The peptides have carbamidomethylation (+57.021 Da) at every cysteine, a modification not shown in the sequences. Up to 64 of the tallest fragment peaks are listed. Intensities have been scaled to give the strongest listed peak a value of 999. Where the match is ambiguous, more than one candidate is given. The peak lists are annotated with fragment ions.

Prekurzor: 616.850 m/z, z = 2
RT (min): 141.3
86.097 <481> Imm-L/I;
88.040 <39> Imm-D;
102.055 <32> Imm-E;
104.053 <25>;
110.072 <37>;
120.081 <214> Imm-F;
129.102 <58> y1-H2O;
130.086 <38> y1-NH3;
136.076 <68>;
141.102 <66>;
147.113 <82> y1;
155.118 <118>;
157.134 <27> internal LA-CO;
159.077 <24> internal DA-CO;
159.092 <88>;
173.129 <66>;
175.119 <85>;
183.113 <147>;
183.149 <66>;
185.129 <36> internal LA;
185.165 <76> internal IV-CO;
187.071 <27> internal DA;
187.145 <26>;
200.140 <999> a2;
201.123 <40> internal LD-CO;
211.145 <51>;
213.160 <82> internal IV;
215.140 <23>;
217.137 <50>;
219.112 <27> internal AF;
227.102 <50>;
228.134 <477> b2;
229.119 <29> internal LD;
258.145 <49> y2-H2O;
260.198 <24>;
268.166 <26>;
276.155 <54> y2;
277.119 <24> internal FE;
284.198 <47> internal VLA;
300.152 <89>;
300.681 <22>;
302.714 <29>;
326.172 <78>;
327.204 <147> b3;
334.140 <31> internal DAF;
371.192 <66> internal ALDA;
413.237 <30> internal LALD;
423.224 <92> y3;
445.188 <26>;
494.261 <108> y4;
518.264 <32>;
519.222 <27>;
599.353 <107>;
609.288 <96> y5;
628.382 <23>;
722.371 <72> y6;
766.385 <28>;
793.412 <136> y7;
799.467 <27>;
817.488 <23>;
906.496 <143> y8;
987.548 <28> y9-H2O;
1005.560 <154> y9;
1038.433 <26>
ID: NIVLALDAFEK
Conf.: secure, 99%
Modified residues: none
Elemental formula: C57H93N13O17
Bonds covered: 9 of 10
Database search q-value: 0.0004

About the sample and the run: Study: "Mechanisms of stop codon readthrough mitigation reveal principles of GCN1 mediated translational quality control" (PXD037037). Organisms in this study: Caenorhabditis elegans and Homo sapiens. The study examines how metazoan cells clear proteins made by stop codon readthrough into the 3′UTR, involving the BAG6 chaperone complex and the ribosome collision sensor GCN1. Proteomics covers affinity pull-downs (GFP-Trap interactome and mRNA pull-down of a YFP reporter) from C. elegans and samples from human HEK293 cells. The protease used was trypsin. Instrument and fragmentation method: Q Exactive HF, HCD.